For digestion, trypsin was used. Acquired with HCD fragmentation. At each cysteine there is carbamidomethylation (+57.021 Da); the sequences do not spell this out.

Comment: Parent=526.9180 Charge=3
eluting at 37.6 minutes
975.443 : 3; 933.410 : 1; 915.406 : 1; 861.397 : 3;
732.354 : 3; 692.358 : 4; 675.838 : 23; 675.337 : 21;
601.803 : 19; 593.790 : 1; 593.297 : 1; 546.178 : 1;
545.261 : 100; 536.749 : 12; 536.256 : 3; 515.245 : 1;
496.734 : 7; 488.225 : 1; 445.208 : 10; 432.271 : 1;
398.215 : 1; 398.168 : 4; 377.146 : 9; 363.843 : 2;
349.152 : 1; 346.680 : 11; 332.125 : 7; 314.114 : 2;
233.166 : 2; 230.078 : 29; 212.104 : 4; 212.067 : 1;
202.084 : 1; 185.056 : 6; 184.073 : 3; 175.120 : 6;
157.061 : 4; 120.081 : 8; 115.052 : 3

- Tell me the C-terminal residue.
  Arginine, written R.

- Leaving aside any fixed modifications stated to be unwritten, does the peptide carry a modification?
  Yes. Present: deamidation on N1.

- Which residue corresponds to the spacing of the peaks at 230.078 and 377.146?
  With a residue mass of 147.068, phenylalanine (F) matches the gap of 147.068.

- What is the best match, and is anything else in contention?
  N(deam)NFLPNADMETRR [0.85] / NN(deam)FLPNADMETRR [0.15]
Same sequence; the site is what is uncertain.

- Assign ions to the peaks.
  imm(F) = 120.081; y1 = 175.120; a2 = 202.084; b2-H2O = 212.067; int PN = 212.104; b2 = 230.078; y5^2 = 346.680; a3 = 349.152; b3 = 377.146; int PNAD = 398.168; y3 = 432.271; y8-NH3^2 = 488.225; y8^2 = 496.734; y9-H2O^2 = 536.256; y9-NH3^2 = 536.749; y9^2 = 545.261; y10^2 = 601.803; y11^2 = 675.337; y11^2 isotope = 675.838; y5 = 692.358; y12^2 = 732.354; y7-NH3 = 861.397; y8-NH3 = 975.443

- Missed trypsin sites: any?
  The sequence shows 1: after R12.

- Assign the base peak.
  The peak at m/z 545.261 comes from y9^2, that is, the last 9 residues (PNADMETRR), charge 2+.

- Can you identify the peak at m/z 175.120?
  m/z 175.120 is assigned as y1, that is, the last residue (R), charge 1+.